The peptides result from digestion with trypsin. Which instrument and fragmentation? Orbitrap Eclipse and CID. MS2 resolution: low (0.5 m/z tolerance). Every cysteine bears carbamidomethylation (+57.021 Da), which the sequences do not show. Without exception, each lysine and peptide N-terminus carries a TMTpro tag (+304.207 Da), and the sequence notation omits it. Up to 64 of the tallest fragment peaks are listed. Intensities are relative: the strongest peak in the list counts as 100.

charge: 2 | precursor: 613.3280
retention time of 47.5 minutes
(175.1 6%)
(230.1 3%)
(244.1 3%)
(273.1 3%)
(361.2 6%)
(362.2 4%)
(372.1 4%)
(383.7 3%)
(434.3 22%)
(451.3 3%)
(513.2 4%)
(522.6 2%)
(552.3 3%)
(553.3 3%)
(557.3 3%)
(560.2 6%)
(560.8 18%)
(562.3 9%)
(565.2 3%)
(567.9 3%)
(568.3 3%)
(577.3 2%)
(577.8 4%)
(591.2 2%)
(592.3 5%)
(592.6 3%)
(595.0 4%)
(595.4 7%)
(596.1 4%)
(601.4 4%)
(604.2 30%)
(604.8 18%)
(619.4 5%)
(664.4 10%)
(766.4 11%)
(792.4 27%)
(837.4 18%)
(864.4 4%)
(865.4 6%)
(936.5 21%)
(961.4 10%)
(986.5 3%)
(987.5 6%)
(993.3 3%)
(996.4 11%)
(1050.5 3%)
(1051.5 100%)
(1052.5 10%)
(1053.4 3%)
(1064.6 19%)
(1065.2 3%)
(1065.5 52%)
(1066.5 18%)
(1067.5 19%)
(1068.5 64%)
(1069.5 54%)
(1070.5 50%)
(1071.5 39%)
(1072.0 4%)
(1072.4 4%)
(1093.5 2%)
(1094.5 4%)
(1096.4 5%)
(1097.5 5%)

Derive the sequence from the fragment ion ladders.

The uncharged mass of the precursor at m/z 613.3280 (2+) is 1224.641 Da.

Here is the y series, read from the C-terminus and starting from water plus a proton (19.018):
y1 175.1: +156.1 = R
y? 664.4: +489.3 = possibly G + K(+304.21) (order not shown)
y? 792.4: +128.0 = Q
Delta (MH+ - last y): 433.2 = E with the terminal +304.21

b series, N-terminal end first, starting from the mass of a proton (1.007):
b1 434.3: +433.3 = E with the terminal +304.21
b2 562.3: +128.0 = Q
b3 619.4: +57.1 = G
b4 766.4: +147.0 = F
b5 837.4: +71.0 = A
b6 936.5: +99.1 = V
b7 1051.5: +115.0 = D
Delta mass, final b ion to full peptide (MH+ minus water): 156.1 = R

The matching sequence is EQGFAVDR, which has a calculated mass of 1224.642 Da.

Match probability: 99%
Identified fragments:
y1 175.1
y2-17 273.1
y3-17 372.1
b1 434.3
b2 562.3
b3-18 601.4
p-18^2 604.2
b3 619.4
y6 664.4
b4 766.4
y7 792.4
b5 837.4
b6 936.5
b7 1051.5
b7 iso1 1052.5